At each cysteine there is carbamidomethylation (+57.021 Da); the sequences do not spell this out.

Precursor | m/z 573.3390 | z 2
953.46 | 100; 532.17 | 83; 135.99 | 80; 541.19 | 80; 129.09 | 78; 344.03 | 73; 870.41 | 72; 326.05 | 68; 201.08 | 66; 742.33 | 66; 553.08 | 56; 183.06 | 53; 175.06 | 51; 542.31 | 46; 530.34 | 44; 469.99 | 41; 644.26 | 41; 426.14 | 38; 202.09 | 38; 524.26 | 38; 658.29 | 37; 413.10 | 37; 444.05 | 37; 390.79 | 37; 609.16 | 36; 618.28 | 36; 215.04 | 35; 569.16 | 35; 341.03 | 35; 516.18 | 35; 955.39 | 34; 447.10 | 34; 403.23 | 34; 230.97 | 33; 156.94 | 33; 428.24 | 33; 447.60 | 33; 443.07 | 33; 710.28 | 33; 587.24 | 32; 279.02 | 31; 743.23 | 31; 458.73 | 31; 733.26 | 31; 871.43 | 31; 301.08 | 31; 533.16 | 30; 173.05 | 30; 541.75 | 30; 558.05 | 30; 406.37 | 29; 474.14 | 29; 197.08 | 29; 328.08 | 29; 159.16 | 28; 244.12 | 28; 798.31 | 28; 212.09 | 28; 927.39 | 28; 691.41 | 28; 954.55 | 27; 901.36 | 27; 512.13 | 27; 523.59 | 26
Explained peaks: 175.06 = y1, 742.33 = y6, 743.23 = y6 M+1, 870.41 = y7, 871.43 = y7 M+1
Peptide matches:
1. KM[+15.9949]QVEILLR - good
Modified residues: oxidation on M2
Cleavages seen: 3 of 8
Neutral mass: 1144.663 Da

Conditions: The sample was prepared from Trichodesmium erythraeum IMS101. Conditions of this sample: strain: IMS101. Digested with trypsin. Instrument = Orbitrap Fusion. Fragment masses are of low resolution, good to about 0.5 m/z.